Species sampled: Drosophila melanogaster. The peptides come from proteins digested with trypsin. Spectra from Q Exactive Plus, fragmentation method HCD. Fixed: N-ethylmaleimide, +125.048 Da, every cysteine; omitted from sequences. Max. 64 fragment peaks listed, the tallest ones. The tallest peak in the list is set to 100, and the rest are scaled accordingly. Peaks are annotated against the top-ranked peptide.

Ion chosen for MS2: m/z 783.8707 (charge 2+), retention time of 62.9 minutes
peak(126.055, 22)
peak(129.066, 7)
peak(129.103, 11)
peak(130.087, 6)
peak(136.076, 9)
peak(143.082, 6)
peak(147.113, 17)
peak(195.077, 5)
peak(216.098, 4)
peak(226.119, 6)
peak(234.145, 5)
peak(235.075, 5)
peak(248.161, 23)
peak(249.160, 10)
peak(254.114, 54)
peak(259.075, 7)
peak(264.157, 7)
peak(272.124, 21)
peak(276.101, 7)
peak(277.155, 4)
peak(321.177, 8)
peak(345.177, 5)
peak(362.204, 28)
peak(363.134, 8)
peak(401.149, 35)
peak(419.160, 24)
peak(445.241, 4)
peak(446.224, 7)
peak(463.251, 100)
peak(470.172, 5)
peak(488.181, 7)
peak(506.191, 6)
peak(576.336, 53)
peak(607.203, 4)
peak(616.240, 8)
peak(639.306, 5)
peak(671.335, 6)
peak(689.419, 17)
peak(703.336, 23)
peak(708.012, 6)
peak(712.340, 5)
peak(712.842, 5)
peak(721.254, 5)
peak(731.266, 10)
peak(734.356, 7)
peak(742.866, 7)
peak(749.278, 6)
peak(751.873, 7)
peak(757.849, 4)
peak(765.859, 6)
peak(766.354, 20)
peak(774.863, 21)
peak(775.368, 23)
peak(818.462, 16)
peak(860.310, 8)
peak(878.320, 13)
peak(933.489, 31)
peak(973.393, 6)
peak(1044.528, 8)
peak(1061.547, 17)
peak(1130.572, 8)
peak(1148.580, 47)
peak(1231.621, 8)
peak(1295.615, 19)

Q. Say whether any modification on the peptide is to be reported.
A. Yes. What should be reported: acetylation on the N-terminus and oxidation on M3.

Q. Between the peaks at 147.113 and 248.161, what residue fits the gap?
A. With a residue mass of 101.048, threonine (T) matches the gap of 101.048.

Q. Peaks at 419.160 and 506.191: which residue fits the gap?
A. The gap amounts to 87.031; the matching residue is serine (S) at residue mass 87.032.

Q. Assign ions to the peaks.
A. y4 = 463.251 | b2-H2O = 254.114 | y5 = 576.336 | y10 = 1148.580 | b3-H2O = 401.149 | y8 = 933.489 | y3 = 362.204 | b3 = 419.160 | precursor-H2O^2+ isotope = 775.368 | y2 = 248.161 | y12-H2O^2+ = 703.336 | b2 = 272.124 | precursor-H2O^2+ = 774.863 | y11 = 1295.615 | y1 = 147.113 | y6 = 689.419 | y9 = 1061.547 | y7 = 818.462 | b7 = 878.320 | y1-H2O = 129.103 | b6-H2O = 731.266 | b5-H2O = 616.240 | b7-H2O = 860.310 | y9-NH3 = 1044.528 | y11-CH4SO = 1231.621 | y10-H2O = 1130.572 | QM(ox)S internal = 363.134 | y4-NH3 = 446.224 | b4-H2O = 488.181 | precursor-CH4SO^2+ = 751.873 | QM(ox) internal = 276.101 | b4 = 506.191 | b6 = 749.278 | y1-NH3 = 130.087 | b8-H2O = 973.393 | y12^2+ isotope = 712.842 | y12^2+ = 712.340 | M(ox)S internal = 235.075 | y3-NH3 = 345.177 | y11-H2O^2+ = 639.306 | SQ internal = 216.098 | y4-H2O = 445.241

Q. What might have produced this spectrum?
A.
1) (ac)-TQM(ox)SQDEIITNTK (confidence 99%)

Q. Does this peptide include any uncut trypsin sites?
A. It has none.

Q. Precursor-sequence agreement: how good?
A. m/z (calc) = 783.8694; error = +1.6 ppm.

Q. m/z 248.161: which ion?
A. What appears at m/z 248.161 is y2, namely the last 2 residues (TK), charge 1+.

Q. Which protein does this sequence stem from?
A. Kinesin light chain (Klc, P46824), residues 2 to 14.